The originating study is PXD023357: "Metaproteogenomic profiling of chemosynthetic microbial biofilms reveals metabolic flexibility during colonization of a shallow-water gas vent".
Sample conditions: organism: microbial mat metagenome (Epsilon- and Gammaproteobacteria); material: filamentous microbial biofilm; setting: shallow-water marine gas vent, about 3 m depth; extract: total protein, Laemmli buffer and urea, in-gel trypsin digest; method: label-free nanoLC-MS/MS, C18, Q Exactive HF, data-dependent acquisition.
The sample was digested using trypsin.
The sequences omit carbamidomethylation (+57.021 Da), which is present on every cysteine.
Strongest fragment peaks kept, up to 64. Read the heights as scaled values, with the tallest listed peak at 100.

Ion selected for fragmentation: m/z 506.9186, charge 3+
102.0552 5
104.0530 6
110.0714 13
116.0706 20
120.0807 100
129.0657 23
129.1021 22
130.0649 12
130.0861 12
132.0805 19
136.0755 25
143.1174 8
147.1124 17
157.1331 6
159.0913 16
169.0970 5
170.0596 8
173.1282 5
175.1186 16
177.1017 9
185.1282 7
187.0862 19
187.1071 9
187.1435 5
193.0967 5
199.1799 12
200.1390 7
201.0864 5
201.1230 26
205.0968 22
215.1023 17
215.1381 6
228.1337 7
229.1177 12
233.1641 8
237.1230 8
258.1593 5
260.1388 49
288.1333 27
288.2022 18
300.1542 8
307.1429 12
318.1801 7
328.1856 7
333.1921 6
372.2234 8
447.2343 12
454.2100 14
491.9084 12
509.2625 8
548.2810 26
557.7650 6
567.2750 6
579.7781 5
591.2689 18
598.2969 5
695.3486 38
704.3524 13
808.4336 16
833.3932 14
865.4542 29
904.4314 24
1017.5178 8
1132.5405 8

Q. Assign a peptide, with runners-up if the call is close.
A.
1. TWVDLAELHFCK [0.99]

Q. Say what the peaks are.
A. 147.1124 (y1) | 307.1429 (y2) | 454.2100 (y3) | 591.2689 (y4) | 704.3524 (y5) | 833.3932 (y6) | 904.4314 (y7) | 1017.5178 (y8) | 509.2625 (y8²⁺) | 1132.5405 (y9) | 288.1333 (b2) | 129.1021 (y1-H2O) | 130.0861 (y1-NH3) | 557.7650 (y9-H2O²⁺) | 260.1388 (a2) | 300.1542 (internal DLA) | 328.1856 (internal VDL) | 102.0552 (E immonium) | 110.0714 (H immonium) | 120.0807 (F immonium) | 159.0913 (W immonium)

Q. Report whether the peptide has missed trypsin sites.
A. No missed cleavages.

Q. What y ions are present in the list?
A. y1, y2, y3, y4, y5, y6, y7, y8 and y9.

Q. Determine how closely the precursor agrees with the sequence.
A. Error in ppm: +0.2 (calculated m/z 506.9185).